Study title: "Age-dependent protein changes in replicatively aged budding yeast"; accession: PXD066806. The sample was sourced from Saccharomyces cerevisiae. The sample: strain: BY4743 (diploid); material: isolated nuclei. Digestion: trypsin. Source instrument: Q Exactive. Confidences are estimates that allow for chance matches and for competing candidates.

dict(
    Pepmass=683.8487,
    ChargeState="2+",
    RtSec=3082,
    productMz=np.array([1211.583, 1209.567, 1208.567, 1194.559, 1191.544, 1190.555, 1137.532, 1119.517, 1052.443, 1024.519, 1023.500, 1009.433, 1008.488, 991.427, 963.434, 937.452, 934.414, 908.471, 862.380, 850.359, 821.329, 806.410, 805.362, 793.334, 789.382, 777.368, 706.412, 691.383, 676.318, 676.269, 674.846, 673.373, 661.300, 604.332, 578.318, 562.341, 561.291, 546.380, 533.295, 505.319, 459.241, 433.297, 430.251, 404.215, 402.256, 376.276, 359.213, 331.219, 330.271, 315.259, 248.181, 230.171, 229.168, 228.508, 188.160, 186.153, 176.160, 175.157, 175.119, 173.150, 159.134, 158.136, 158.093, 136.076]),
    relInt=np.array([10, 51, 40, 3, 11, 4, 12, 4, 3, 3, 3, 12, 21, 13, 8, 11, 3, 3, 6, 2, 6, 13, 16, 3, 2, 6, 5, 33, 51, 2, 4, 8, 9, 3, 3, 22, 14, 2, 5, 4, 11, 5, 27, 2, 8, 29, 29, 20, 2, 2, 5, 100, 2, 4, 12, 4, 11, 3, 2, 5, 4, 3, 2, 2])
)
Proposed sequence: [TMT6plex]-EAMDEGEK[TMT6plex]
Conf.: confident, 99%
Also possible: n/a
PTMs: a TMT 6/10/11-plex tag on the N-terminus and a TMT 6/10/11-plex tag on K8
Molecular formula: C51[13C]8H97N11[15N]2O21S
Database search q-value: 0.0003
From protein: Hydroxymethylpyrimidine/phosphomethylpyrimidine kinase THI20 (THI20, Q08224)
Neutral mass: 1365.683 Da
Order not fixed by the main ion series: none
Matched peaks: tag ion = 230.171 | a1 = 331.219 | b1 = 359.213 | y1 = 376.276 | a2 = 402.256 | b2 = 430.251 | y2 = 505.319 | a3 = 533.295 | b3 = 561.291 | y3 = 562.341 | y4-H2O = 673.373 | parent-H2O++ = 674.846 | b4 = 676.318 | y4 = 691.383 | a5 = 777.368 | y5-NH3 = 789.382 | b5 = 805.362 | y5 = 806.410 | b6 = 862.380 | y6 = 937.452 | a7 = 963.434 | b7 = 991.427 | y7 = 1008.488